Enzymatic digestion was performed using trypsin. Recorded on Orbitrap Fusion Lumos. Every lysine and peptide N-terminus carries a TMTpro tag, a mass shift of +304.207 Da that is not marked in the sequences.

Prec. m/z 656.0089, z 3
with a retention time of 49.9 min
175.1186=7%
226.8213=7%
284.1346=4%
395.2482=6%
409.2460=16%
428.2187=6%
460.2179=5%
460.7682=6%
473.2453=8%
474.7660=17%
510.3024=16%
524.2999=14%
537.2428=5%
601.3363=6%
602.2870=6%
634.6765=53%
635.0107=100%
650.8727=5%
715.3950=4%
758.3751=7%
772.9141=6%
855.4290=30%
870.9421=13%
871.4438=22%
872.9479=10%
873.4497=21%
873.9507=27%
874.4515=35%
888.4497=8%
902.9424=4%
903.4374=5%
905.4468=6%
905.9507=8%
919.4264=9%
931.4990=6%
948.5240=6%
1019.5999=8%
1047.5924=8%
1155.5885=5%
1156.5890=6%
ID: IRNEMVPGVEGGM(+15.99)TR (99%)
Mods: oxidation on M13 | Molecular formula: C75[13C]7H141N23[15N]2O26S2 | Order taken from the database: I1-E4, P7-G8, G11-T14
Fragment annotation: y1 175.1186, b4++ 409.2460, y9-CH4SO++ 428.2187, y9++ 460.2179, y5-CH4SO 473.2453, b5++ 474.7660, b6++ 524.2999, y5 537.2428, b8++ 601.3363, y6-CH4SO 602.2870, parent-CH4SO+++ 634.6765, parent-CH4SO+++ M+1 635.0107, b9++ 650.8727, b10++ 715.3950, y8-CH4SO 758.3751, y9-CH4SO 855.4290, y9 919.4264, b5-NH3 931.4990, b5 948.5240, a6 1019.5999, b6 1047.5924